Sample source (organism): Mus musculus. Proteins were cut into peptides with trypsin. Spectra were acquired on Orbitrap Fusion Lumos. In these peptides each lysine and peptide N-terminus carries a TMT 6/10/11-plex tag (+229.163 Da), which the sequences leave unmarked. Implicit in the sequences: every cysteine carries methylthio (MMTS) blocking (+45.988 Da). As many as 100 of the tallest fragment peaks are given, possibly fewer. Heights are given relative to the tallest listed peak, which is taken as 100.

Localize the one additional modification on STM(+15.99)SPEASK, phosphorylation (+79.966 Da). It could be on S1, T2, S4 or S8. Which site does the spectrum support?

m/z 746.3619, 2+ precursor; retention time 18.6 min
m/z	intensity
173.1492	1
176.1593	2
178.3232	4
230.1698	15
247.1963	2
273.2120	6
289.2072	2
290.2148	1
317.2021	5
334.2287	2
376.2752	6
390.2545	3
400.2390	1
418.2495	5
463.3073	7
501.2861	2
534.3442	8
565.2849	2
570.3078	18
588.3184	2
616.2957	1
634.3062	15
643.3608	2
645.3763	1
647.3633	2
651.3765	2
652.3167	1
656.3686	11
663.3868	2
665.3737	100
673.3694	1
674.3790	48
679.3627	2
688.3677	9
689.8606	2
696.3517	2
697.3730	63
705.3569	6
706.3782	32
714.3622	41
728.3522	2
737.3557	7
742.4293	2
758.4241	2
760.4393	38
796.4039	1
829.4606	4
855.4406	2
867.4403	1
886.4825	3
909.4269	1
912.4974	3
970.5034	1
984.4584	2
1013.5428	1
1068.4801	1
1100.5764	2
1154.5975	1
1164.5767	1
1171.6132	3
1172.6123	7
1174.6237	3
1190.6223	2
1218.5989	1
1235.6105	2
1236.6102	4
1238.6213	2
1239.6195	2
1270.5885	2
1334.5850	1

Modified at S4: STM(+15.99)S(+79.97)PEASK. Checked against b2 at 418.2495 and b3 at 565.2849: S4 fits, no fit for T2. b1 at 317.2021, b2 at 418.2495 and b3 at 565.2849 can be matched with the modification on S4, but not with it on S1. The site that agrees with y2 at 463.3073, y3 at 534.3442 and y5 at 760.4393 is S4 and not S8.

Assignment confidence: 99%
Ion assignments:
mz,ion
230.1698,tag ion
289.2072,a1
317.2021,b1
376.2752,y1
390.2545,a2
400.2390,b2-H2O
418.2495,b2
463.3073,y2
501.2861,b3-CH4SO
534.3442,y3
565.2849,b3
634.3062,b4-H3PO4
645.3763,y4-H2O
663.3868,y4
697.3730,parent-H3PO4++
714.3622,parent-CH4SO++
737.3557,parent-H2O++
742.4293,y5-H2O
760.4393,y5
829.4606,y6-H3PO4
909.4269,y6-H2O